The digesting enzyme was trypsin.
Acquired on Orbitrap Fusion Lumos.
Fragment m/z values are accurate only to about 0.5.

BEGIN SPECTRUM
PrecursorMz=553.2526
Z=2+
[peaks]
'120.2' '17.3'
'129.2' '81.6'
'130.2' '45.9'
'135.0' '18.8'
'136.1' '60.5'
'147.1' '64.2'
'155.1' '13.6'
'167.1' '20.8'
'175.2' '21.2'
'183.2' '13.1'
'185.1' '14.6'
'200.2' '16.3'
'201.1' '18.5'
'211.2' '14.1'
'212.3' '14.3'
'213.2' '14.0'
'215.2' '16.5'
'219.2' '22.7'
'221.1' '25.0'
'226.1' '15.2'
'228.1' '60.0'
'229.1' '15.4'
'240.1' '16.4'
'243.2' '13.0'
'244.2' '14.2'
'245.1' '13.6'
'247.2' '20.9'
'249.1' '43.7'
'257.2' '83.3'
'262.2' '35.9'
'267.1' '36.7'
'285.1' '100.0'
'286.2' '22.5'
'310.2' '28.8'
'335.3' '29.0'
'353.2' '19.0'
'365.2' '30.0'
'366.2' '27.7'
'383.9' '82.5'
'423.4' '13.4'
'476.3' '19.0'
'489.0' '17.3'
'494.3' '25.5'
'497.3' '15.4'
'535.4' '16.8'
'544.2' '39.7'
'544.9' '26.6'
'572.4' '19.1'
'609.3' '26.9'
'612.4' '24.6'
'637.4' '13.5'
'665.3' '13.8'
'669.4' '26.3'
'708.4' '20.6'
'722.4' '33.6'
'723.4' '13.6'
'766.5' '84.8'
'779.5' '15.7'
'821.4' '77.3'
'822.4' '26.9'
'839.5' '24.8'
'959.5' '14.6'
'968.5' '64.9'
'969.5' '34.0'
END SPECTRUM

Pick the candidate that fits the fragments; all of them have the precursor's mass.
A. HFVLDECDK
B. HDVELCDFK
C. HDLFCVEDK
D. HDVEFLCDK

Option: A; peptide: HFVLDECDK.

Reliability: 99%
Peak assignments: Imm-F (120.2) | y1-H2O (129.2) | y1 (147.1) | a2 (257.2) | y2 (262.2) | b2-H2O (267.1) | b2 (285.1) | y3 (365.2) | y4 (494.3) | b4 (497.3) | precursor-H2O^2 (544.2) | y5 (609.3) | b5 (612.4) | y6 (722.4) | y7 (821.4) | y7 M+1 (822.4) | b8 (959.5) | y8 (968.5) | y8 M+1 (969.5)